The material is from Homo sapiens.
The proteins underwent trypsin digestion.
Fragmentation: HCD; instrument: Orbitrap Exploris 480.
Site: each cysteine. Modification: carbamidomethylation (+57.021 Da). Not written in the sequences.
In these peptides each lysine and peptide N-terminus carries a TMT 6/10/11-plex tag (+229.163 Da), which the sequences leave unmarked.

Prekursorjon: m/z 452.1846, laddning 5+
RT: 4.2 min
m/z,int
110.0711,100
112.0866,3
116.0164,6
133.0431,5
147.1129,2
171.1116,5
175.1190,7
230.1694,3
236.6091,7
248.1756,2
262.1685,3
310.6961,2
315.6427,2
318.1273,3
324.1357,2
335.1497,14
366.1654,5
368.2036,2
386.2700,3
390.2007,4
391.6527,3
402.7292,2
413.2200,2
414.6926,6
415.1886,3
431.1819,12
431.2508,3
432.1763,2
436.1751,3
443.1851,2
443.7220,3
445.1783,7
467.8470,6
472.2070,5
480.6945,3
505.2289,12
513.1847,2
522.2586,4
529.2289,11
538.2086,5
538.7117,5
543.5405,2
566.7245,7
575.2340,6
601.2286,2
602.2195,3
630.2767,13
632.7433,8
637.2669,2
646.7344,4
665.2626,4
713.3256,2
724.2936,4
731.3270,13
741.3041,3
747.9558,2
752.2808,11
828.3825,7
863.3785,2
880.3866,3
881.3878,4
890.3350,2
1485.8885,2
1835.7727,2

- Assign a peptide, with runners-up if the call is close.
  {"CDCSHADGCHPTTGHCR": 0.99}

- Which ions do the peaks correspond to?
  {"110.07": "immonium H", "112.09": "immonium R-NH3", "133.04": "immonium C(cam)", "175.12": "y1", "230.17": "cleaved tag", "236.61": "y3^2+", "315.64": "y5^2+", "318.13": "y2-NH3", "335.15": "y2", "366.17": "y6^2+", "390.20": "b1", "414.69": "y7^2+", "436.18": "b5-H2O^2+", "445.18": "b5^2+", "472.21": "y3", "480.69": "b6^2+", "505.23": "b2", "529.23": "y4", "538.21": "b7^2+", "538.71": "b7^2+ M+1", "566.72": "b8^2+", "630.28": "y5", "637.27": "a3", "646.73": "b9^2+", "665.26": "b3", "713.33": "y6-H2O", "724.29": "a4", "731.33": "y6", "752.28": "b4", "828.38": "y7"}